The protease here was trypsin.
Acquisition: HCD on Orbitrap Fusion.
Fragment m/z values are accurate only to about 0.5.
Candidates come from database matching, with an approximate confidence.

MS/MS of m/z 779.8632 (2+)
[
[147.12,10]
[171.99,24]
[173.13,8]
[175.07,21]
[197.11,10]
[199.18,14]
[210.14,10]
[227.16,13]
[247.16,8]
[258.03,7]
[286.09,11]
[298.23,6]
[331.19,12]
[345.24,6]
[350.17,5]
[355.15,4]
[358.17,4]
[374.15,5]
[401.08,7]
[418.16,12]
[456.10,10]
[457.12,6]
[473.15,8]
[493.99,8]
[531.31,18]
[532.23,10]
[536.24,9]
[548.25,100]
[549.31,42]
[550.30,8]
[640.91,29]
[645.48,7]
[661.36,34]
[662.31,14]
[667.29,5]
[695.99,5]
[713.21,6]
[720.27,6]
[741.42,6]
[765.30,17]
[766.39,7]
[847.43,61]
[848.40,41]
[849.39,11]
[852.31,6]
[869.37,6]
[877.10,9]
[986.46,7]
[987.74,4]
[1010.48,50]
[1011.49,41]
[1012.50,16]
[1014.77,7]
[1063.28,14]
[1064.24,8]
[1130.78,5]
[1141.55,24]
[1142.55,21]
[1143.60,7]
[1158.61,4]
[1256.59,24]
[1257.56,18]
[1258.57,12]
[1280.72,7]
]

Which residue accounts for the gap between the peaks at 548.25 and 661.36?
The match is leucine or isoleucine (L/I): gap 113.11, residue mass 113.08.

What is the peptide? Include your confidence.
  GNMDMYWIPYIR (0.99)

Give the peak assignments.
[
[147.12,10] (unassigned)
[171.99,24] (b2)
[173.13,8] (unassigned)
[175.07,21] (y1)
[197.11,10] (unassigned)
[199.18,14] (unassigned)
[210.14,10] (unassigned)
[227.16,13] (unassigned)
[247.16,8] (unassigned)
[258.03,7] (unassigned)
[286.09,11] (b3-NH3)
[298.23,6] (unassigned)
[331.19,12] (unassigned)
[345.24,6] (unassigned)
[350.17,5] (unassigned)
[355.15,4] (unassigned)
[358.17,4] (unassigned)
[374.15,5] (unassigned)
[401.08,7] (b4-NH3)
[418.16,12] (b4)
[456.10,10] (unassigned)
[457.12,6] (unassigned)
[473.15,8] (unassigned)
[493.99,8] (unassigned)
[531.31,18] (y4-NH3 or b5-H2O)
[532.23,10] (unassigned)
[536.24,9] (unassigned)
[548.25,100] (y4)
[549.31,42] (y4 iso1)
[550.30,8] (unassigned)
[640.91,29] (unassigned)
[645.48,7] (unassigned)
[661.36,34] (y5)
[662.31,14] (y5 iso1)
[667.29,5] (unassigned)
[695.99,5] (unassigned)
[713.21,6] (unassigned)
[720.27,6] (unassigned)
[741.42,6] (unassigned)
[765.30,17] (unassigned)
[766.39,7] (unassigned)
[847.43,61] (y6)
[848.40,41] (y6 iso1)
[849.39,11] (unassigned)
[852.31,6] (unassigned)
[869.37,6] (unassigned)
[877.10,9] (unassigned)
[986.46,7] (unassigned)
[987.74,4] (unassigned)
[1010.48,50] (y7)
[1011.49,41] (y7 iso1)
[1012.50,16] (unassigned)
[1014.77,7] (unassigned)
[1063.28,14] (unassigned)
[1064.24,8] (unassigned)
[1130.78,5] (unassigned)
[1141.55,24] (y8)
[1142.55,21] (y8 iso1)
[1143.60,7] (unassigned)
[1158.61,4] (unassigned)
[1256.59,24] (y9)
[1257.56,18] (y9 iso1)
[1258.57,12] (unassigned)
[1280.72,7] (unassigned)
]